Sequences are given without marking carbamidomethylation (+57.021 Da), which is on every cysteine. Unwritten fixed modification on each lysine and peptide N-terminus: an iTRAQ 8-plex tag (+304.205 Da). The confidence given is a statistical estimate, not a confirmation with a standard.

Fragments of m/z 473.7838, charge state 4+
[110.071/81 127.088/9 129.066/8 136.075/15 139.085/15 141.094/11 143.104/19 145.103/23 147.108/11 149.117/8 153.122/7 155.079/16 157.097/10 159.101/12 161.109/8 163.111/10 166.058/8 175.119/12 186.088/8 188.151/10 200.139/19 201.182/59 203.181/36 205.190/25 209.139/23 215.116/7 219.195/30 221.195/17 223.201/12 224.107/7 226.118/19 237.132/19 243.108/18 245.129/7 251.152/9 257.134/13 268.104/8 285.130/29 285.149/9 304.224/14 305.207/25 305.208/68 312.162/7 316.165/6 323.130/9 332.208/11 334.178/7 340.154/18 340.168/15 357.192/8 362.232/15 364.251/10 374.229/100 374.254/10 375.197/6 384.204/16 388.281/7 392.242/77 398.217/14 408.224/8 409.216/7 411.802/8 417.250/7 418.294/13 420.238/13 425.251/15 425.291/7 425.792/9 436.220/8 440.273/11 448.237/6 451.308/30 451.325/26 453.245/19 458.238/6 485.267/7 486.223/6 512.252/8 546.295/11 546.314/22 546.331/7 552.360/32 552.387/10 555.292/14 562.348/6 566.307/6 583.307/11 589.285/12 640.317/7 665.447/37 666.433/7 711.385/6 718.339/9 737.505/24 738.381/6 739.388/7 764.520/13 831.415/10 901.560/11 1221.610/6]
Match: SPGANLFHVLTK [secure]
Mods: only the fixed ones; Formula: C73[13C]14H142N22[15N]2O22; Precursor error: -4.2 ppm; Explained intensity: 24%; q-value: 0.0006; Taxon: Felis catus; Order not shown by the fragments: P2-G3, A4-F7
Peak annotations: imm(H) 110.071 | whole tag 305.208 | a1 364.251 | y4-NH3²⁺ 374.254 | b1 392.242 | y1 451.325 | b3 546.314 | y2 552.360 | y3 665.447 | y4 764.520 | y5 901.560

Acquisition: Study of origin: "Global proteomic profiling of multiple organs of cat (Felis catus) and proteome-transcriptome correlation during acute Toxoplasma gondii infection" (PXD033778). Taxon: Felis catus. The sample: time: 7 days post-infection. Proteins were digested with trypsin. MS/MS acquired on TripleTOF 5600.